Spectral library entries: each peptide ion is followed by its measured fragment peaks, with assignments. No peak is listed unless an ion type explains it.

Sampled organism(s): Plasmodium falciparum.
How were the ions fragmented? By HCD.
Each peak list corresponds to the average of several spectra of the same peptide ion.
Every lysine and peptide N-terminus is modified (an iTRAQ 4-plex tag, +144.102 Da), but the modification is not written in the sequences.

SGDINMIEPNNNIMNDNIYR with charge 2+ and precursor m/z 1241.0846
136.076; 10 immonium Y
145.109; 8 tag ion
175.119; 15 y1
200.140; 4 internal IN-CO
204.147; 3 a1
212.104; 3 internal PN
228.135; 5 internal IN
229.094; 8 internal NN
230.078; 6 internal ND
232.141; 5 b1
289.164; 3 b2
321.156; 4 y2-NH3
338.183; 5 y2
342.178; 3 internal NNI
343.138; 2 internal NNN
343.163; 3 internal DIN
344.123; 2 internal NDN
404.191; 100 b3
440.190; 5 internal PNNN
489.280; 4 a4
517.275; 22 b4
548.283; 4 y4-NH3
553.273; 3 internal PNNNI
565.310; 38 y4
603.325; 5 a5
614.293; 2 b5-NH3
631.318; 78 b5
680.338; 4 y5
734.365; 16 a6
762.359; 51 b6
794.381; 4 y6
847.447; 4 a7
875.443; 16 b7
925.422; 8 y7
987.467; 3 b8-NH3
1004.487; 16 b8
1038.510; 4 y8
1152.548; 3 y9
1266.589; 3 y10
1380.639; 2 y11
1460.660; 5 y12-NH3
1477.688; 29 y12
1589.708; 3 y13-NH3
1606.732; 7 y13
1719.815; 3 y14
Confidence: 99%

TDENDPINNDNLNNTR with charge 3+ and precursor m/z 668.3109
102.055; 6 immonium E
145.109; 11 tag ion
175.120; 11 y1
200.140; 5 internal IN-CO
202.083; 5 internal ND-CO
216.099; 5 internal NT
228.136; 6 internal IN
229.094; 14 internal NN
230.078; 11 internal ND
246.158; 4 b1
276.168; 6 y2
344.122; 6 internal NND
361.186; 15 b2
390.211; 6 y3
487.230; 4 y4-NH3
490.229; 10 b3
504.255; 17 y4
604.273; 18 b4
617.341; 10 y5
701.288; 11 b5-H2O
702.278; 7 b5-NH3
714.362; 4 y6-NH3
719.300; 100 b5
731.383; 22 y6
816.351; 11 b6
846.411; 12 y7
929.439; 6 b7
943.429; 4 y8-NH3
960.455; 12 y8
1057.472; 14 y9-NH3
1074.497; 26 y9
Confidence: 99%

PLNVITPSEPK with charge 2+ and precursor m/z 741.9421
145.108; 11 tag ion
242.161; 5 b1
291.214; 25 y1
327.250; 3 a2
355.246; 3 b2
370.257; 8 y2-H2O
388.267; 100 y2
441.294; 2 a3
469.289; 23 b3
499.299; 8 y3-H2O
540.361; 13 a4
568.357; 36 b4
604.345; 3 y4
681.441; 23 b5
683.379; 3 y5-H2O
701.396; 25 y5
732.935; 2 parent-H2O 2+
733.434; 4 parent-NH3 2+
764.478; 8 b6-H2O
782.486; 11 b6
802.444; 11 y6
915.523; 5 y7
1095.617; 3 b9
Confidence: 99%

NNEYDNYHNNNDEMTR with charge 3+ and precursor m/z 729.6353
102.055; 11 immonium E
110.072; 100 immonium H
136.076; 65 immonium Y
145.109; 27 tag ion
158.093; 6 y1-NH3
175.120; 35 y1
202.083; 7 internal DN-CO
226.083; 7 internal NE-H2O
229.094; 25 internal NN
230.078; 15 internal DN
244.094; 8 internal NE
245.078; 10 internal DE
252.111; 10 internal HN
259.154; 16 b1
373.197; 10 b2
407.209; 11 y3
502.240; 25 b3
536.252; 30 y4
557.227; 8 y9-NH3 2+
565.739; 14 y9 2+
651.279; 12 y5
665.305; 12 b4
765.321; 13 y6
780.332; 31 b5
879.367; 24 y7
894.375; 39 b6
976.383; 15 y8-NH3
993.410; 46 y8
1029.442; 8 a7
1057.436; 16 b7
1130.468; 13 y9
Confidence: 99%